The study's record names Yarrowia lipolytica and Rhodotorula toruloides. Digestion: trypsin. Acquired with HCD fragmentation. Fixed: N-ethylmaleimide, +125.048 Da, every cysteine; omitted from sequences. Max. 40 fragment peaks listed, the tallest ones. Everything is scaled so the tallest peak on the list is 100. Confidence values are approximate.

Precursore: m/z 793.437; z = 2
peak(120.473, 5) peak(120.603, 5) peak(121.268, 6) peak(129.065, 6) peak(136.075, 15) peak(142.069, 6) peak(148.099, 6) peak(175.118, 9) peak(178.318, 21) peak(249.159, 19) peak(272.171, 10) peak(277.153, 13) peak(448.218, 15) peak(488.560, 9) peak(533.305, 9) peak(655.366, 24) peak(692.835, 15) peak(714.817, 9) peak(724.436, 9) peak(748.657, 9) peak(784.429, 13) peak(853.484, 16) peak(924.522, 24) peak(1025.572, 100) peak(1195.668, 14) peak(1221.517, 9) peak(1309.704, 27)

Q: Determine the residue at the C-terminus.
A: Arginine [R].

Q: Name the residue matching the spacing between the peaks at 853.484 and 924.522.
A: A difference of 71.038 is observed; it matches alanine (A), residue mass 71.037.

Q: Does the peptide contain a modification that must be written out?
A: No modifications to list.

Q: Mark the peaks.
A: 175.118 -> y1 +R; 724.436 -> y6; 853.484 -> y7 +E; 924.522 -> y8 +A; 1025.572 -> y9 +T; 1195.668 -> y11 +GI; 1309.704 -> y12 +N; 655.366 -> y12²⁺; 277.153 -> b2 +LY; 448.218 -> b4 +NG; 249.159 -> a2; 784.429 -> prec-H2O²⁺; 136.075 -> Y immonium

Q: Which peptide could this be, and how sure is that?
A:
#1 LYNGITAELTHVVR [0.99]

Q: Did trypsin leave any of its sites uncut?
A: No missed sites.

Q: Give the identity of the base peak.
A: At m/z 1025.572 the ion is y9, which denotes the last 9 residues (TAELTHVVR), charge 1+.

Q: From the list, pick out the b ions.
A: b2 and b4.

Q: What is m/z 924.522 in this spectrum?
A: m/z 924.522 is identified as y8, representing the last 8 residues (AELTHVVR), charge 1+.